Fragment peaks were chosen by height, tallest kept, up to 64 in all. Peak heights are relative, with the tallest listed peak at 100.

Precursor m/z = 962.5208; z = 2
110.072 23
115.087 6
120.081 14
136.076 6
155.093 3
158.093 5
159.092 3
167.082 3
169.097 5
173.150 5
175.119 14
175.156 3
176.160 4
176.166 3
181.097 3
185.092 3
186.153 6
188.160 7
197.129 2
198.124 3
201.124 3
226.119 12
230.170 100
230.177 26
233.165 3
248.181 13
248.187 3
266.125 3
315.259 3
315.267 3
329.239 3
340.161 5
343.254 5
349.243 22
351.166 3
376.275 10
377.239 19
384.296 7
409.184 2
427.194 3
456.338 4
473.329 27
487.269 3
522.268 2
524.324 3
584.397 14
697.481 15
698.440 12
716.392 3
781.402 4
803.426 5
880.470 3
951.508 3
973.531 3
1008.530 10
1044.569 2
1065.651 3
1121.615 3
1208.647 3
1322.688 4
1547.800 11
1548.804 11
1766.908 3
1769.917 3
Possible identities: {"(tmt)-FPQNSIGAVGSAMFLR": "99%"}
PTMs: a TMT 6/10/11-plex tag on the N-terminus
Chemical formula: C84[13C]4H139N22[15N]O23S
Monoisotopic mass: 1923.0239 Da
Bonds covered: 9 of 15
Species: Homo sapiens
Ion assignments: F immonium at 120.081; y1-NH3 at 158.093; y1 at 175.119; cleaved tag at 230.170; internal PQN at 340.161; a1 at 349.243; b1 at 377.239; internal PQNS at 427.194; b4 at 716.392; y7 at 781.402; b5 at 803.426; y8 at 880.470; y9 at 951.508; b7 at 973.531; y10 at 1008.530; b8 at 1044.569; y11 at 1121.615; y12 at 1208.647; y13 at 1322.688; y15 at 1547.800; y15 iso1 at 1548.804

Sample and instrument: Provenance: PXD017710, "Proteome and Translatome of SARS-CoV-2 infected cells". The sample under study is from Homo sapiens. Experimental condition: run type: fraction series; material: cells; fraction: 8. The protease here was trypsin. Spectra were acquired by HCD fragmentation; the instrument was Q Exactive HF.